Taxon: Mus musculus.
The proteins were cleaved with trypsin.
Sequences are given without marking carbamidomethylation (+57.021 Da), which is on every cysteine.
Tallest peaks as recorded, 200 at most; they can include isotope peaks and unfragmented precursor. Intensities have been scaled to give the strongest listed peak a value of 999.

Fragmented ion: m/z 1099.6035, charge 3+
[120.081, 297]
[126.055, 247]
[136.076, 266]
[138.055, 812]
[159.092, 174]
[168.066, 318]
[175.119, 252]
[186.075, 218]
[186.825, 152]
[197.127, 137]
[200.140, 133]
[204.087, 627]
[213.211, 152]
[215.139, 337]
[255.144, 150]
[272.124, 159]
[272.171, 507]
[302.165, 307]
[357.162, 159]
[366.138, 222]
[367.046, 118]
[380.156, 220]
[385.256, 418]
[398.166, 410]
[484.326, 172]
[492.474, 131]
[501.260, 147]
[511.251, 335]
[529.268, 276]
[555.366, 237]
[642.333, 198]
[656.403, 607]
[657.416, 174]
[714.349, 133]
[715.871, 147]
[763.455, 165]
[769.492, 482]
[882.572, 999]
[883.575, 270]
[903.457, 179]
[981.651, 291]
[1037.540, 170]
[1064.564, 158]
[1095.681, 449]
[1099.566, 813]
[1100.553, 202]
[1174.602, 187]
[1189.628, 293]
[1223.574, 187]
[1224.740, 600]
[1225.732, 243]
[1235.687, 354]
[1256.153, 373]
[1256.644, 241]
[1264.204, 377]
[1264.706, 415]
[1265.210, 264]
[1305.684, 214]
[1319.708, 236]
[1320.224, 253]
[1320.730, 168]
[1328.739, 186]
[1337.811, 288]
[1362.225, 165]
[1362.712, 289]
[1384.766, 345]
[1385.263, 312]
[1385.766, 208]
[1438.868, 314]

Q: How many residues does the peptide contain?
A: It has 32 residues.

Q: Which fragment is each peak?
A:
| m/z | ion |
|---|---|
| 159.092 | W immonium |
| 175.119 | y1 |
| 197.127 | int. TL-H2O |
| 215.139 | int. TL |
| 255.144 | y2-NH3 |
| 272.124 | b3 |
| 272.171 | y2 |
| 385.256 | y3 |
| 398.166 | b5-H2O |
| 484.326 | y4 |
| 511.251 | b6-H2O |
| 529.268 | b6 |
| 555.366 | y5 |
| 642.333 | b7 |
| 656.403 | y6 |
| 715.871 | b16^2 |
| 769.492 | y7 |
| 882.572 | y8 |
| 883.575 | y8+i |
| 981.651 | y9 |
| 1095.681 | y10 |
| 1224.740 | y11 |
| 1235.687 | y23^2 |
| 1256.153 | b25-NH3^2 |
| 1256.644 | b25-NH3^2+i |
| 1264.204 | y24^2 |
| 1264.706 | y24^2+i |
| 1265.210 | y24^2+2i |
| 1319.708 | y25-NH3^2 |
| 1337.811 | y12 |
| 1384.766 | y26^2 |
| 1385.263 | y26^2+i |
| 1385.766 | y26^2+2i |
| 1438.868 | y13 |

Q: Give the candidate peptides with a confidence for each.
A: EAASGLLQGGPALGHALEWTLENVLLTAVLPR
How sure: firm
Not ruled out: none found